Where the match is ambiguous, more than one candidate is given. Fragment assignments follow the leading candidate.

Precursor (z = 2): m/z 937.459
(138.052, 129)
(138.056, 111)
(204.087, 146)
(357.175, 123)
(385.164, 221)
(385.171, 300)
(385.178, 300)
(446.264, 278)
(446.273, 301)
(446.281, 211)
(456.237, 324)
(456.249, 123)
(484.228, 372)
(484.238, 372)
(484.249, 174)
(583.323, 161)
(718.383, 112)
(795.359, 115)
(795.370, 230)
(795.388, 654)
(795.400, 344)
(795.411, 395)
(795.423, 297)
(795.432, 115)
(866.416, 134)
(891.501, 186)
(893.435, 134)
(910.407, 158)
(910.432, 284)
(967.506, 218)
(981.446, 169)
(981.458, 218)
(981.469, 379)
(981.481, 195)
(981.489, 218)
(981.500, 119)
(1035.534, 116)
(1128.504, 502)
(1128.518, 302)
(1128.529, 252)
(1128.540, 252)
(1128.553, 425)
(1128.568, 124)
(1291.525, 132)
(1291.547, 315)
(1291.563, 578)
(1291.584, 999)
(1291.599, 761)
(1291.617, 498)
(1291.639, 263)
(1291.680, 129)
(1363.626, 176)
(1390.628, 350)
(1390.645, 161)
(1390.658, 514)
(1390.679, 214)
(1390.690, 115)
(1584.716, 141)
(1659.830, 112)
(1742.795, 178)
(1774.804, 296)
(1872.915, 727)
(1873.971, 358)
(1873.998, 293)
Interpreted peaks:
- 385.171: int. PTGE
- 446.273: y4
- 484.238: b5
- 795.400: y7
- 893.435: b8
- 910.432: y8
- 981.469: y9
- 1128.529: y10
- 1291.599: y11
- 1390.658: y12
- 1584.716: b14
- 1742.795: b16
- 1774.804: y16
Candidate: VPTGEVYFADSFDRGTL
Probability: 90%
Matched intensity: 24%
Cleavages seen: 10 of 16
Protein match: Calnexin (CANX, P27824)
Location: 64-80
Residues the ladder does not order: P2-E5, S11-D13, G15-T16

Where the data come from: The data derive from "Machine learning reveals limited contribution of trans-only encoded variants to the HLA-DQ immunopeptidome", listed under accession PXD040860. Material from Homo sapiens was analysed. The sample: run type: fraction series; strain: IHW09084; material: HLA-homozygous B lymphoblastoid cells; medium: RPMI with 15% fetal bovine serum and sodium pyruvate; extract: HLA-DQ-bound peptides (SPVL3 antibody affinity eluate); fraction: RP-HPLC fraction 24. Undigested sample; no protease applied. Note that the instrument was TripleTOF 5600.